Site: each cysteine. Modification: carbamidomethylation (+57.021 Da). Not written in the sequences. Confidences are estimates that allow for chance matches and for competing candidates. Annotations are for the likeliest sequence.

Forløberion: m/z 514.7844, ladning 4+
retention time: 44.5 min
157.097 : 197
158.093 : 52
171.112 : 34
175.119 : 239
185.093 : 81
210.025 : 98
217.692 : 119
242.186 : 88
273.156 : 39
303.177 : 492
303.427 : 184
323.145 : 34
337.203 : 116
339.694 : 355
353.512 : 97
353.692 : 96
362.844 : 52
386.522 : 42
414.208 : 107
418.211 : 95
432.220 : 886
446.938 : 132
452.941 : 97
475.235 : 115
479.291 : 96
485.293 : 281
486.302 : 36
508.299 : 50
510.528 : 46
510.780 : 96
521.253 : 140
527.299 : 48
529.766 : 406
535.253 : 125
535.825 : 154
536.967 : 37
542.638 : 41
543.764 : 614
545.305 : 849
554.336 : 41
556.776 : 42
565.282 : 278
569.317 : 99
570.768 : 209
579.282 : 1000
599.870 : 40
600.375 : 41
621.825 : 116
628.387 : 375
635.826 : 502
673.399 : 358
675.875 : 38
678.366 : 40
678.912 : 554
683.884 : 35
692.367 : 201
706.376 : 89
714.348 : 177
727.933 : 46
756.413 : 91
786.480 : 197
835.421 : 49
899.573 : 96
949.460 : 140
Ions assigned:
mz,ion
175.12,y1 +R
303.18,y3 +GA
432.22,y4 +E
545.31,y5 +I
273.16,y5++
673.40,y6 +K
337.20,y6++
786.48,y7 +L
899.57,y8 +I
554.34,y10++ +HA
675.88,y12++ +EN
171.11,b2 +GL
569.32,b5 +RNQ
706.38,b6 +H
353.69,b6++
835.42,b7 +E
418.21,b7++
949.46,b8 +N
475.24,b8++
543.76,b9++ +H
362.84,b9+++
579.28,b10++ +A
386.52,b10+++
635.83,b11++ +I
692.37,b12++ +L
756.41,b13++ +K
158.09,y1-NH3
414.21,y4-H2O
527.30,y5-H2O
535.25,b9-NH3++
570.77,b10-NH3++
510.53,precursor-NH3++++
242.19,int LK
323.15,int NHA
510.78,precursor-NH3++++ isotope
Assignment: GLRNQHENHAILKIEGAR
Conf.: 99%
Mods: none
Theoretical neutral mass: 2055.1086 Da
Precursor mass error: -0.1 ppm
Backbone bonds with an ion: 13 of 17
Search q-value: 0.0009
Taxon: Drosophila virilis
Observed mass: 2055.108 Da
Order not fixed by the main ion series: G1-L2, R3-Q5, G16-A17

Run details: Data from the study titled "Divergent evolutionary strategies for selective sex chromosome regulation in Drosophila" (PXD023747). The sample analysed here came from Drosophila virilis. Conditions of this sample: treatment: FLAG-only control pull-down; extract: anti-FLAG affinity purification, on-bead tryptic digest. Protein digestion was performed with trypsin. The mass spectrometer used was Q Exactive HF, with HCD as the fragmentation method.